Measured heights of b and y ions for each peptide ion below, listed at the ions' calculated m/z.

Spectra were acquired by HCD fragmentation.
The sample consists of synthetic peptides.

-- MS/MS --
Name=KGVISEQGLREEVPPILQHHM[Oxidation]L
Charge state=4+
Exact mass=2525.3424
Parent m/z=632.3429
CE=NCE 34
132.102  4 (y1), 186.124  2 (b2), 277.131  1 (y4^2), 279.137  4 (y2), 285.192  4 (b3)
397.703  4 (y6^2), 398.276  4 (b4), 416.196  11 (y3), 442.905  1 (b12^3), 485.308  1 (b5)
502.771  3 (y8^2), 508.279  1 (b14^3), 534.812  2 (b10^2), 551.297  16 (y9^2), 553.255  9 (y4)
599.333  4 (b11^2), 614.351  2 (b6), 663.854  57 (b12^2), 681.314  5 (y5), 704.392  5 (b19^3)
713.388  100 (b13^2), 750.078  2 (b20^3), 761.915  7 (b14^2), 794.398  12 (y6), 799.431  1 (b8)
810.441  4 (b15^2), 866.983  5 (b16^2), 907.482  4 (y7), 923.525  2 (b17^2), 987.555  1 (b18^2)
1004.535  5 (y8), 1065.044  2 (y18^2), 1101.587  2 (y9)

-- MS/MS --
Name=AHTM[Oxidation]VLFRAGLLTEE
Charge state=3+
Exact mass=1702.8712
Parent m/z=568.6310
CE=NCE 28
148.060  100 (y1), 209.103  46 (b2), 277.103  15 (y2), 310.151  10 (b3), 335.173  1 (b6^2)
378.151  11 (y3), 457.186  5 (b4), 486.758  4 (b8^2), 491.235  1 (y4), 518.277  1 (y9^2)
522.276  3 (b9^2), 550.787  39 (b10^2), 556.255  11 (b5), 607.329  91 (b11^2), 663.871  62 (b12^2)
669.339  6 (b6), 714.395  41 (b13^2), 778.916  25 (b14^2), 816.407  3 (b7), 888.479  2 (y8)
1035.547  2 (y9), 1213.651  4 (b11)

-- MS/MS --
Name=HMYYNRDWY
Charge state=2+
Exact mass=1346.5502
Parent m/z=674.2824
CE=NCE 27
182.081  3 (y1), 269.107  55 (b2), 368.160  1 (y2), 432.170  7 (b3), 490.706  12 (b7^2)
583.745  9 (b8^2), 595.233  2 (b4), 639.289  2 (y4), 753.331  6 (y5), 916.395  23 (y6)
980.404  3 (b7), 1079.458  100 (y7), 1166.484  2 (b8), 1210.499  54 (y8)

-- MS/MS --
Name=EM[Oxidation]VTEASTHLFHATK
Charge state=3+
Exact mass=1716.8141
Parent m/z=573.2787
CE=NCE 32
147.113  11 (y1), 248.160  20 (y2), 277.085  13 (b2), 319.198  16 (y3), 376.154  2 (b3)
427.238  10 (y7^2), 456.257  16 (y4), 477.761  6 (y8^2), 521.277  16 (y9^2), 556.796  38 (y10^2)
603.325  23 (y5), 621.317  31 (y11^2), 671.841  100 (y12^2), 716.409  19 (y6), 721.375  62 (y13^2)
853.468  18 (y7), 954.516  13 (y8), 1041.548  13 (y9), 1112.585  10 (y10), 1241.627  9 (y11)

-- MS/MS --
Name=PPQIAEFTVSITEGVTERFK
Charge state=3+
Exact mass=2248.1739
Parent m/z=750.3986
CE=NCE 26
147.113  33 (y1), 633.838  67 (y11^2), 680.373  67 (y5), 836.462  100 (y7), 907.470  33 (y16^2)
965.505  67 (y8), 1066.553  67 (y9), 1070.552  67 (b10)

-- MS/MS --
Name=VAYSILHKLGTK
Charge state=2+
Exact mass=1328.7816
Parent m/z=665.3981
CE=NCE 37
147.113  52 (y1), 171.113  65 (b2), 305.182  32 (y3), 334.176  18 (b3), 342.214  13 (y6^2)
398.756  13 (y7^2), 418.266  62 (y4), 421.208  16 (b4), 455.298  14 (y8^2), 498.814  27 (y9^2)
546.361  66 (y5), 580.345  41 (y10^2), 615.864  25 (y11^2), 683.420  96 (y6), 796.504  100 (y7)
909.588  26 (y8), 912.530  7 (b8), 996.620  66 (y9), 1159.683  31 (y10), 1230.720  6 (y11)

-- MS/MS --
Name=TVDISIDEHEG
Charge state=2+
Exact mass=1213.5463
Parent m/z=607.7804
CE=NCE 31
201.123  80 (b2), 316.150  72 (b3), 342.141  17 (y3), 429.234  3 (b4), 471.183  9 (y4)
516.266  38 (b5), 586.210  14 (y5), 699.294  10 (y6), 786.326  58 (y7), 899.411  19 (y8)
1014.437  100 (y9)

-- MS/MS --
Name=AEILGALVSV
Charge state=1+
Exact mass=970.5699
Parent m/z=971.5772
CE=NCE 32
201.087  19 (b2), 205.118  6 (y2), 304.187  4 (y3), 314.171  39 (b3), 427.255  10 (b4)
484.277  20 (b5), 555.314  100 (b6), 658.413  1 (y7), 668.398  38 (b7), 767.466  6 (b8)
854.498  2 (b9)

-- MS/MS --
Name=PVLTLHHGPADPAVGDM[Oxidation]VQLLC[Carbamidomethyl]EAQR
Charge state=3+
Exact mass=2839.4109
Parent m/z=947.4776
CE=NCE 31
175.119  21 (y1), 197.128  36 (b2), 303.178  17 (y2), 310.213  17 (b3), 374.215  23 (y3)
411.260  10 (b4), 503.257  23 (y4), 512.290  4 (b10^2), 569.804  73 (b11^2), 618.330  27 (b12^2)
653.849  62 (b13^2), 661.403  17 (b6), 663.288  66 (y5), 703.383  28 (b14^2), 776.372  82 (y6)
789.407  46 (b16^2), 798.462  26 (b7), 851.916  18 (y15^2), 855.484  15 (b8), 862.925  26 (b17^2)
889.456  87 (y7), 912.459  5 (b18^2), 976.488  12 (b19^2), 1017.515  88 (y8), 1023.573  5 (b10)
1116.583  34 (y9), 1138.600  100 (b11), 1263.618  13 (y10), 1306.690  12 (b13), 1378.645  6 (y11)
1405.759  17 (b14), 1435.667  33 (y12), 1702.825  4 (y15)